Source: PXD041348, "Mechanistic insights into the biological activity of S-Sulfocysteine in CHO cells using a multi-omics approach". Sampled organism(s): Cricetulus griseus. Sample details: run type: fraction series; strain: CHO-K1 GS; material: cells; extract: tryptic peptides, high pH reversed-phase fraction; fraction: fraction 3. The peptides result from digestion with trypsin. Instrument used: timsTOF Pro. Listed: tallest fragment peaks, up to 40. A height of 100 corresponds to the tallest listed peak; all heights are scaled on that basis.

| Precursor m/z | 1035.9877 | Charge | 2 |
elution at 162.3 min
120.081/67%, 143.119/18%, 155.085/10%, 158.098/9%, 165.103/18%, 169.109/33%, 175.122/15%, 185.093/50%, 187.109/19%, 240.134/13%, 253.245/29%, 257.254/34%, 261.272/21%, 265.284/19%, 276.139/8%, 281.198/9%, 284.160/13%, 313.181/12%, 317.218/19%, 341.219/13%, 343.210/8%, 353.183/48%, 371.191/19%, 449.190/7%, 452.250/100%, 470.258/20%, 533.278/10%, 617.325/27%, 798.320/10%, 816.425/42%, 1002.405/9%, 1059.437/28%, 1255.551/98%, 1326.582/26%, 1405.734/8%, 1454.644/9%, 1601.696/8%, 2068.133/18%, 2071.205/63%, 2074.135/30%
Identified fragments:
175.122 → y1
449.190 → y3
798.320 → y6
1002.405 → y8
1059.437 → y9
1255.551 → y11
1326.582 → y12
1454.644 → y13
1601.696 → y14
185.093 → b2
284.160 → b3
371.191 → b4
470.258 → b5
617.325 → b6
816.425 → b8
353.183 → b4-H2O
452.250 → b5-H2O
187.109 → int. VS
120.081 → F immonium
Match: (+42.01)-AAVSVFQAPVGGFSFDNC(+57.02)R
Conf.: almost certain
Calculated mass: 2069.9629 Da
Precursor mass error: -1.0 ppm
Explained intensity: 61%
Source protein: Proteasome subunit beta (Psmb7, G3I9D3)
Organism: Cricetulus griseus
Stretches of unproven order: A1-A2, P9-V10, G12-F13, S14-D16, N17-C18